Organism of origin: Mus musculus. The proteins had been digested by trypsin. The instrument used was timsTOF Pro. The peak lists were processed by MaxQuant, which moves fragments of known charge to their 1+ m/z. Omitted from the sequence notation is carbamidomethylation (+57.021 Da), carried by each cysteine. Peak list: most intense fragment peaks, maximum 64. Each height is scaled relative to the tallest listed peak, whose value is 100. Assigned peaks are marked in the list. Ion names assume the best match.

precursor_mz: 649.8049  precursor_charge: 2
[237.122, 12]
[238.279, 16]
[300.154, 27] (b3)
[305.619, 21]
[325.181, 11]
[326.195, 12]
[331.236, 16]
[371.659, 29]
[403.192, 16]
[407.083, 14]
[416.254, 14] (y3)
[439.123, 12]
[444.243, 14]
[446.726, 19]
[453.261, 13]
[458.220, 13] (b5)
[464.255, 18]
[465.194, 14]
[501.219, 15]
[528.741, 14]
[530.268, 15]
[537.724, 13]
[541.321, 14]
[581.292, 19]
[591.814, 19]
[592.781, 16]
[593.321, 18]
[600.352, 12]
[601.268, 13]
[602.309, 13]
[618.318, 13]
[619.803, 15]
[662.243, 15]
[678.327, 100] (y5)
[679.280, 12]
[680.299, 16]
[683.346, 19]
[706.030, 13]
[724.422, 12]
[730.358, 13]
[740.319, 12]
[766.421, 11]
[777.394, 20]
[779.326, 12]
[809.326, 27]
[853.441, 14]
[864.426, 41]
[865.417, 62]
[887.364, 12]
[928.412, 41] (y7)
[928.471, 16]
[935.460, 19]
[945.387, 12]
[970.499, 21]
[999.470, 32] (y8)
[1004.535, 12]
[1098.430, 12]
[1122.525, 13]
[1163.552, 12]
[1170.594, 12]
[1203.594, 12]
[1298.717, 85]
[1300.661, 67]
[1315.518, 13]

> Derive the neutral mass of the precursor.
The neutral mass is 1297.595 Da, from (m/z − 1.00728) × 2.

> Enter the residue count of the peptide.
A total of 11 residues.

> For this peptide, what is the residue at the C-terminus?
R (arginine).

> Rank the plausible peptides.
GELASYDM(+15.99)QLR
Estimated probability: 99%